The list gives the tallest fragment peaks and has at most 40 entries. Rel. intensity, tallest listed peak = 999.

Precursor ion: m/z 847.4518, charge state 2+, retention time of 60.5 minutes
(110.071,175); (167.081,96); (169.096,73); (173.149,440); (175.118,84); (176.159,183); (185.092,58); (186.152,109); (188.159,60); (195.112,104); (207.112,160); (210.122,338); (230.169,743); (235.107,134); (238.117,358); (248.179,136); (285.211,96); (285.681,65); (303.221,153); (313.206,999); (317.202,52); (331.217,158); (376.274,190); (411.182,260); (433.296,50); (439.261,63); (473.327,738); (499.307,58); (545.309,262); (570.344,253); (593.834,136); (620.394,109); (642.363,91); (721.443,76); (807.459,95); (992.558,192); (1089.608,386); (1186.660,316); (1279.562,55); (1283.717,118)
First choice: (+229.16)-T(+79.97)PPPPSSTFPK(+229.16) 99%
Modifications: a TMT 6/10/11-plex tag on the N-terminus, phosphorylation on T1 and a TMT 6/10/11-plex tag on K11 | Monoisotopic mass: 1692.8894 Da | Explained intensity: 44% | Organism: Homo sapiens | Neutral mass: 1692.889 Da
Marked peaks: 230.169 (cleaved tag), 376.274 (y1), 411.182 (b1), 473.327 (y2), 545.309 (y8++), 593.834 (y9++), 620.394 (y3), 642.363 (y10++), 721.443 (y4), 992.558 (y7), 1089.608 (y8), 1186.660 (y9), 1283.717 (y10)

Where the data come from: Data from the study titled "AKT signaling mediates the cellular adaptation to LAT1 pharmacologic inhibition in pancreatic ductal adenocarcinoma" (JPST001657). Sample from Homo sapiens. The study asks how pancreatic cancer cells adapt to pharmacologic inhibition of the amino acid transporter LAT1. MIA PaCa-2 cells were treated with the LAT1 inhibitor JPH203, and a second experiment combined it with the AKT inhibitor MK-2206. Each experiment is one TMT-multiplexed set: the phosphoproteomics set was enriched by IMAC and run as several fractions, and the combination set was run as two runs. Protease: trypsin. Data acquired on Q Exactive.